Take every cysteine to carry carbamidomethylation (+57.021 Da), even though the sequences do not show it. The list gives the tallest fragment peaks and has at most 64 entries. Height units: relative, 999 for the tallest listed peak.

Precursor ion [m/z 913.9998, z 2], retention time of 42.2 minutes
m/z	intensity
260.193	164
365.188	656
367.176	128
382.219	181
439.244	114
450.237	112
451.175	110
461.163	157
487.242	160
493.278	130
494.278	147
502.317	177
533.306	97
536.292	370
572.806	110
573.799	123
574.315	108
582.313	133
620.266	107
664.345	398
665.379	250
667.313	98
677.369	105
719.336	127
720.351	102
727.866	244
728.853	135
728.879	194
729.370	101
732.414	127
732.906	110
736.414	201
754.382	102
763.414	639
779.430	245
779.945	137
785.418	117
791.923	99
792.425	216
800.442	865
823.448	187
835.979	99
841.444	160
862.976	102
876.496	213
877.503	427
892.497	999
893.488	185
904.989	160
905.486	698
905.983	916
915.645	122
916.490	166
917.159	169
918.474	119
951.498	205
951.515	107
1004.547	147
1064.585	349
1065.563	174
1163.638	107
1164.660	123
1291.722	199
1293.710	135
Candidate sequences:
#1 NIHK[Carbamyl]QVIQSAYEIIK (90%)
Molecular formula: C82H135N23O24
Theoretical neutral mass: 1826.0050 Da
Backbone bonds with an ion: 12 of 14
Precursor neutral mass: 1825.985 Da
Order not shown by the fragments: N1-I2, I14-K15
Peak labels: 260.19 is y2 | 365.19 is b3 | 451.18 is int SAYE | 502.32 is y4 | 536.29 is b4 | 572.81 is b10-H2O++ | 664.35 is b5 | 665.38 is y5 | 727.87 is b12++ | 736.41 is y6 | 763.41 is b6 | 791.92 is y13-NH3++ | 800.44 is y13++ | 823.45 is y7 | 876.50 is b7 | 904.99 is p-H2O++ | 905.49 is p-NH3++ | 905.98 is p-NH3++ isotope | 951.52 is y8 | 1004.55 is b8 | 1064.59 is y9 | 1163.64 is y10 | 1291.72 is y11

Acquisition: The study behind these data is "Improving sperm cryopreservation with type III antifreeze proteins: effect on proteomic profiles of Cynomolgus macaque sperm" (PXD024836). Recorded for this sample: organism: Macaca fascicularis; material: sperm. Digestion of the proteins employed trypsin. The instrument used was timsTOF Pro.